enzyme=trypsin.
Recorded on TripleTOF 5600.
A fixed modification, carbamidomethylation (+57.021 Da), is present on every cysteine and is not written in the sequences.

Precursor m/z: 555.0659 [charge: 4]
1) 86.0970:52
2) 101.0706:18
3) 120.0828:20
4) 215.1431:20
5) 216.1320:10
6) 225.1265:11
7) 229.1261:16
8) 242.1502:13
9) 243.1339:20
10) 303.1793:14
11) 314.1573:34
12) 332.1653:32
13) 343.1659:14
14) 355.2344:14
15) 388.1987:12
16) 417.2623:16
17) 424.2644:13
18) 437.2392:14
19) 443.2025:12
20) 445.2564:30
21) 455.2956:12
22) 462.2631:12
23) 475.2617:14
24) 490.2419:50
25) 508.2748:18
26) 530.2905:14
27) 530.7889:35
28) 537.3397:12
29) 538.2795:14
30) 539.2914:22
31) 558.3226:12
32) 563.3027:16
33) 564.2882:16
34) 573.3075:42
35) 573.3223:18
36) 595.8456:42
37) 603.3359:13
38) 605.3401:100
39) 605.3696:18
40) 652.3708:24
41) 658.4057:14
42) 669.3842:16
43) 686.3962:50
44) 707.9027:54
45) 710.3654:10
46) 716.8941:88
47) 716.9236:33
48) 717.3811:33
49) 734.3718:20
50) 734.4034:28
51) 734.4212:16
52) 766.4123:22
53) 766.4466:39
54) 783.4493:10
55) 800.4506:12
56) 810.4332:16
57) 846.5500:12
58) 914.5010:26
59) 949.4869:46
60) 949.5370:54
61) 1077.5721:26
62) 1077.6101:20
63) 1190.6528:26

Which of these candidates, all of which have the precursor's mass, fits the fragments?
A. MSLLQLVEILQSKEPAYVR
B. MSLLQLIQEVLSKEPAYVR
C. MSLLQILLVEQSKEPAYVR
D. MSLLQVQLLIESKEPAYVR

A (MSLLQLVEILQSKEPAYVR). Matched fragment ions of the b and y series: 15 for A, 9 for B, 11 for C and 7 for D.

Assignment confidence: 0.99
Peak identities: 86.0970 = imm L/I, 101.0706 = imm Q, 242.1502 = LQ internal, 243.1339 = EI internal, 303.1793 = y5²⁺, 314.1573 = b3-H2O, 332.1653 = b3, 355.2344 = LLQ internal, 445.2564 = b4, 475.2617 = y8²⁺, 530.2905 = y9-H2O²⁺, 539.2914 = y9²⁺, 573.3075 = b5, 605.3401 = y5, 652.3708 = y11²⁺, 686.3962 = b6, 716.8941 = y12²⁺, 734.3718 = y6, 766.4123 = y13²⁺, 914.5010 = b8, 1077.5721 = y9, 1190.6528 = y10